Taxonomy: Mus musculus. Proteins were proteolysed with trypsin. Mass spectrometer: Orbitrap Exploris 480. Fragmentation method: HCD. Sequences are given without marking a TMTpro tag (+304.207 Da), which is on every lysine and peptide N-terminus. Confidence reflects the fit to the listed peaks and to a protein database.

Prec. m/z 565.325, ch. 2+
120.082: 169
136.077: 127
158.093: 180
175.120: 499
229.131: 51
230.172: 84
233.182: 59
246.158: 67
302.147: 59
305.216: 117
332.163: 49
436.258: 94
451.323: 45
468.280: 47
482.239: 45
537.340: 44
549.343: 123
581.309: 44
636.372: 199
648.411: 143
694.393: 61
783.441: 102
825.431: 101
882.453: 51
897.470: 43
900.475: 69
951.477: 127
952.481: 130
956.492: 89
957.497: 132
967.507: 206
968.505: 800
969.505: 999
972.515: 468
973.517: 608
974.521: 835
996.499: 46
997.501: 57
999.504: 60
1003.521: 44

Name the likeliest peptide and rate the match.
MIVYSGR [good, 95%]

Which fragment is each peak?
175.120 is y1; 482.239 is y4; 581.309 is y5; 694.393 is y6; 436.258 is b1; 549.343 is b2; 648.411 is b3; 158.093 is y1-NH3; 302.147 is y3-NH3; 136.077 is immonium Y; 305.216 is whole tag

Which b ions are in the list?
b1, b2 and b3.

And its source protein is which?
Seizure 6-like protein (Sez6l, Q6P1D5), residues 446 to 452.

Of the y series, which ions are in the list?
y1, y4, y5 and y6.